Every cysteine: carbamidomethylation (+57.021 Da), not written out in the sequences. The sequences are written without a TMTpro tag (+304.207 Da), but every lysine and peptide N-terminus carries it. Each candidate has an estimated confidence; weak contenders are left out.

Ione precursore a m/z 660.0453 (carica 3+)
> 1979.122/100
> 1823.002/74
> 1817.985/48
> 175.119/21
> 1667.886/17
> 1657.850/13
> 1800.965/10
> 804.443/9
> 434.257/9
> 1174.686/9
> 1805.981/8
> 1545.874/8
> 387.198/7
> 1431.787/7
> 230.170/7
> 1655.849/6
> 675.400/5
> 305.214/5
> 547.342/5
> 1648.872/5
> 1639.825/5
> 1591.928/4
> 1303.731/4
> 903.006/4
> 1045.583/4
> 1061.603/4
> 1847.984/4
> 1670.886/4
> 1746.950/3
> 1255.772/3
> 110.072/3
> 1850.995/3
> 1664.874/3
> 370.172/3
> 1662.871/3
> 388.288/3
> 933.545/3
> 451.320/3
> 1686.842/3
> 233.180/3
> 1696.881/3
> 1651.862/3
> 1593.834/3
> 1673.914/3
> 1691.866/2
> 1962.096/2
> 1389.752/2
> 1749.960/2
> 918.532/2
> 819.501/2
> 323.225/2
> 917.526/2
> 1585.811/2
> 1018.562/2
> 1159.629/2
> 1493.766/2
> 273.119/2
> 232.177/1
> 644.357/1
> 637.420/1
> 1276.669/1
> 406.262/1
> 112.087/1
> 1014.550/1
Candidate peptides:
* EIQELQNKPDR (confidence 99%)
Mods: only the fixed ones
Theoretical neutral mass: 1977.1140 Da
Matched intensity: 23%
Cleavages seen: 9 of 10
Protein match: Afadin (AFDN, A0A9F3QVP2)
Observed mass: 1977.114 Da
Stretches of unproven order: P9-D10
Ion assignments: y1 +R (175.119), y3 +PD (387.198), y4 +K (819.501), y5 +N (933.545), y6 +Q (1061.603), y7 +L (1174.686), y8 +E (1303.731), y9 +Q (1431.787), b1 +E (434.257), b2 +I (547.342), b3 +Q (675.400), b4 +E (804.443), b5 +L (917.526), b6 +Q (1045.583), b7 +N (1159.629), b8 +K (1591.928), y2-NH3 (273.119), y3-NH3 (370.172), a1 (406.262), imm(R-NH3) (112.087), intact tag (305.214)

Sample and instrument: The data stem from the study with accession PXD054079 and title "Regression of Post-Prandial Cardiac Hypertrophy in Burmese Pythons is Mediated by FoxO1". Sample from Python bivittatus. Sample conditions: material: heart ventricle tissue; mixed: pooled feeding timepoints (TMT multiplex). The protease used was trypsin. Run on Q Exactive HF-X. Processing: isotope clusters collapsed and converted to charge 1; other peaks left as measured.